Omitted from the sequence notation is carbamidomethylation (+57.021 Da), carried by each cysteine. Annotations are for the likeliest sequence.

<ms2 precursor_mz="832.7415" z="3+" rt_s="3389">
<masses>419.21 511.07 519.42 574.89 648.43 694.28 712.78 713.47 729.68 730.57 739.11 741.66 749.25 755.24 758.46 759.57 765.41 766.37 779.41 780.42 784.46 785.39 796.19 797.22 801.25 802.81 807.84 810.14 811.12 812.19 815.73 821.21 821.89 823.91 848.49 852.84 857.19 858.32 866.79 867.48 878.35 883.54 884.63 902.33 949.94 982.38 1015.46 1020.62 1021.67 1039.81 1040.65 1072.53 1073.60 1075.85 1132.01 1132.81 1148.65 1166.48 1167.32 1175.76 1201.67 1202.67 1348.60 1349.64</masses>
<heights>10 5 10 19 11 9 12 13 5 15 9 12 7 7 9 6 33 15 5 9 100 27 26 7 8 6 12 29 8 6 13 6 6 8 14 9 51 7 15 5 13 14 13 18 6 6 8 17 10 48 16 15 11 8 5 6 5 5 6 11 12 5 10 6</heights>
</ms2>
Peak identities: 419.21 y4 | 574.89 b10^2 | 648.43 b11^2 | 694.28 y6 | 712.78 b12^2 | 739.11 y13^2 | 741.66 b13^2 | 765.41 y7 | 766.37 y7 M+1 | 784.46 b7 | 785.39 b7 M+1 | 807.84 y14^2 | 810.14 b14^2 | 857.19 y15^2 | 866.79 b15^2 | 878.35 y8 | 883.54 b8 | 902.33 b16^2 | 949.94 y17^2 | 1015.46 y9 | 1020.62 b9 | 1021.67 b9 M+1 | 1039.81 b18^2 | 1072.53 y10 | 1073.60 y10 M+1 | 1132.01 b20^2 | 1148.65 b10 | 1175.76 b21^2 | 1201.67 y11 | 1202.67 y11 M+1 | 1348.60 y12 | 1349.64 y12 M+1
Candidate: RTQIVADVHQFEGHIACDANSK, 70%; alternatively RTQVIADVHQFEGHIACDANSK, 25%
More than one peptide fits the precursor and some of the fragments.
Precursor neutral mass: 2495.203 Da

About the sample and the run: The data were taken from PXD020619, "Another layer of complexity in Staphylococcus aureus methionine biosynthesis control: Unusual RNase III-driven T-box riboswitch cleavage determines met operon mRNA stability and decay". Sample origin: Staphylococcus aureus subsp. aureus str. Newman. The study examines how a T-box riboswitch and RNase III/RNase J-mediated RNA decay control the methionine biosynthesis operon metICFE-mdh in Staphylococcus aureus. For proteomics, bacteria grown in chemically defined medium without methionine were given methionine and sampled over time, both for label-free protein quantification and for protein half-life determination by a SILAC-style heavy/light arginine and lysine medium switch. Proteins were proteolysed with trypsin. Fragmentation was done with CID. Fragments were measured at unit resolution, so match them within 0.5 m/z.